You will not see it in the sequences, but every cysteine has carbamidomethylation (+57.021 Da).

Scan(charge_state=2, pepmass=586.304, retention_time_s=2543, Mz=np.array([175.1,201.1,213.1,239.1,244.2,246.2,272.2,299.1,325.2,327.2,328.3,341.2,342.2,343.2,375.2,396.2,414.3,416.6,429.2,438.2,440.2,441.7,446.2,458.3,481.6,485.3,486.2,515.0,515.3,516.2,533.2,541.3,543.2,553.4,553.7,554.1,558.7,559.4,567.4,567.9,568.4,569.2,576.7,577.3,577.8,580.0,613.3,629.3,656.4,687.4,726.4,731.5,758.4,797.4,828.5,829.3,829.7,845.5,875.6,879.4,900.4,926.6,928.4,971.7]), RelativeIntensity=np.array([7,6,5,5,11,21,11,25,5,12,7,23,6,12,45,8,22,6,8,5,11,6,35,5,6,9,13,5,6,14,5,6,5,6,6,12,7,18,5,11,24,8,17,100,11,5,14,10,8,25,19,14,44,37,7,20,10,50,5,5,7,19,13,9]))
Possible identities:
- AEAAAAQLAEAR, probability 99%
Modifications: none; Formula: C48H82N16O18; Calculated monoisotopic mass: 1170.5993 Da; From protein: Uncharacterized protein (AB1Y20_016215, A0AB34ICN8); Position in protein: 793-804; Taxon: Prymnesium parvum
Annotation:
y1: 175.1
y2: 246.2
y3: 375.2
y4: 446.2
y5: 559.4
y6: 687.4
y7: 758.4
y9: 900.4
y10: 971.7
y10²⁺: 486.2
b2: 201.1
b3: 272.2
b4: 343.2
b5: 414.3
b6: 485.3
b7: 613.3
b8: 726.4
b9: 797.4
b10: 926.6
y4-NH3: 429.2
y5-H2O: 541.3
b4-H2O: 325.2
b5-H2O: 396.2
a3: 244.2
p-H2O²⁺: 577.3

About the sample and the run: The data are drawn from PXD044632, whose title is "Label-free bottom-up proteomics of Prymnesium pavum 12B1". The biological material was derived from Prymnesium parvum. Sample conditions: strain: 12B1; material: lyophilized cell pellet; extract: tryptic peptides (urea/SDS lysate). Enzyme: trypsin. Spectra were acquired by CID fragmentation; the instrument was Orbitrap Fusion. Expect fragment mass errors of up to 0.5 m/z.